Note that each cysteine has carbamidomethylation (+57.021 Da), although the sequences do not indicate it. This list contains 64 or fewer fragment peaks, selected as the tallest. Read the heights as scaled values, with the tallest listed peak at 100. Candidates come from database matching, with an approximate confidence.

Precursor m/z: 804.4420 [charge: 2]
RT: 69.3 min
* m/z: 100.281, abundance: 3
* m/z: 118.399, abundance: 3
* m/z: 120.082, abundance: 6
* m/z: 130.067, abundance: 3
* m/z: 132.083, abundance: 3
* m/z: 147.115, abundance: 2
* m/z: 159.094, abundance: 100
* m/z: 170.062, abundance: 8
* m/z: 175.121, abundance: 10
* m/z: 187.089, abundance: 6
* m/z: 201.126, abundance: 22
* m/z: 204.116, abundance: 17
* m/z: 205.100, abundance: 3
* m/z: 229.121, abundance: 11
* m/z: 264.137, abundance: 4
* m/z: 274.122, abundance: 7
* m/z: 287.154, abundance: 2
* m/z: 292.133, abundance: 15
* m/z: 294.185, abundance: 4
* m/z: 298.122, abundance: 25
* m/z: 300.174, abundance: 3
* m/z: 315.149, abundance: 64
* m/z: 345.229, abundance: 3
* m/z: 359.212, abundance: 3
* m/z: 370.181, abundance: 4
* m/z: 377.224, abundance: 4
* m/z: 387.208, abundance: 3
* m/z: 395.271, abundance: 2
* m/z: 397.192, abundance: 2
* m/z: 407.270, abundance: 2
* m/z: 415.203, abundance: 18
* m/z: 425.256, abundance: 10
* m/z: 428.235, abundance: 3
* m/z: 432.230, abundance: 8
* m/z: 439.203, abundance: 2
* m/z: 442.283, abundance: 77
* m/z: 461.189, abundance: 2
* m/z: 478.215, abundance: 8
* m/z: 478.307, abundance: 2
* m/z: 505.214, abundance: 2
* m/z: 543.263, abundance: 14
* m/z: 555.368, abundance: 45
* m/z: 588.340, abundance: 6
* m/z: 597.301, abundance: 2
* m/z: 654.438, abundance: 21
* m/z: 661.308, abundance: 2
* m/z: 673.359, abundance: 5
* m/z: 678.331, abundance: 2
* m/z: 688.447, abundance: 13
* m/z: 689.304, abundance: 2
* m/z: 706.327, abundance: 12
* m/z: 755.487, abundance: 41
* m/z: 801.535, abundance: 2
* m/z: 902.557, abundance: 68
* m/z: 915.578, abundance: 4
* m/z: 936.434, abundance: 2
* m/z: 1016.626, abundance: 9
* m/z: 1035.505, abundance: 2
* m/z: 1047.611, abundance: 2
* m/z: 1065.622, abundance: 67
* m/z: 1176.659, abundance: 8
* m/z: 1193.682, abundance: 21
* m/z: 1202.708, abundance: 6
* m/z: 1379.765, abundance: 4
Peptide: DIWQYFTVLPGIR (firm)
Molecular formula: C78H114N18O19
Calculated mass: 1606.8508 Da
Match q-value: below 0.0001
Measured neutral mass: 1606.869 Da
Peaks accounted for: 120.082 F immonium, 159.094 W immonium, 175.121 y1, 201.126 a2, 229.121 b2, 264.137 int QY-CO, 287.154 int WQ-CO, 292.133 int QY, 300.174 int IW, 315.149 int WQ, 345.229 y3, 387.208 a3, 397.192 b3-H2O, 415.203 b3, 425.256 y4-NH3, 428.235 int IWQ, 439.203 int QYF, 442.283 y4, 478.215 int WQY, 543.263 b4, 555.368 y5, 588.340 y10-H2O++, 654.438 y6, 678.331 a5, 689.304 b5-NH3, 706.327 b5, 755.487 y7, 902.557 y8, 936.434 b7-H2O, 1035.505 b8-H2O, 1047.611 y9-H2O, 1065.622 y9, 1176.659 y10-NH3, 1193.682 y10, 1379.765 y11

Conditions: The digest was prepared with trypsin. How were the spectra acquired? On Q Exactive HF-X, using HCD.